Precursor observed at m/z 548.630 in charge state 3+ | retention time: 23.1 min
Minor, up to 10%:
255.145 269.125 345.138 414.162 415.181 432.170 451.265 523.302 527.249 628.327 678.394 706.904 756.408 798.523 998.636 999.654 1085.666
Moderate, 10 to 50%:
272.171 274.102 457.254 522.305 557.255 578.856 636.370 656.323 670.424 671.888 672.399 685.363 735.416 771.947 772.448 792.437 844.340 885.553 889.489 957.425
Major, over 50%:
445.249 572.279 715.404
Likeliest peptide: AAVEEGVVPGGGVAYIR (very strong, 99%)
Calculated mass: 1642.8679 Da; Explained intensity: 35%; Bonds covered: 8 of 16; Protein: Chaperonin GroEL 2 (groEL2, Q1D2S1); Protein positions: 404-420; Protein's organism: Myxococcus xanthus; Observed mass: 1642.868 Da; Stretches of unproven order: A1-G6, G12-V13, Y15-R17
Annotation: 269.125 int. PGGG; 415.181 int. VEEG; 445.249 y9++; 451.265 y3+; 522.305 y4+; 557.255 b6+; 628.327 a7+; 656.323 b7+; 678.394 y6+; 735.416 y7+; 792.437 y8+; 889.489 y9+
Looks chimeric with: AGGHFGEMGLIDNAPR, 3+, precursor 547.93. Ions: 272.171 y2+; 457.254 y4+; 572.279 y5+; 685.363 y6+; 844.340 b9+; 957.425 b10+

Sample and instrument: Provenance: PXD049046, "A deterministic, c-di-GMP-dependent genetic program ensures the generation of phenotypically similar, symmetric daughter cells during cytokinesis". Organism of origin: Myxococcus xanthus. Sample details: material: cells; treatment: biotin 100 µM and cephalexin 35 µg/ml; time: 4 h; medium: 1% CTT liquid medium; extract: streptavidin enrichment of biotinylated proteins, on-bead tryptic digest. Protease: trypsin. Fragmentation by HCD; spectra measured on Orbitrap Exploris 480.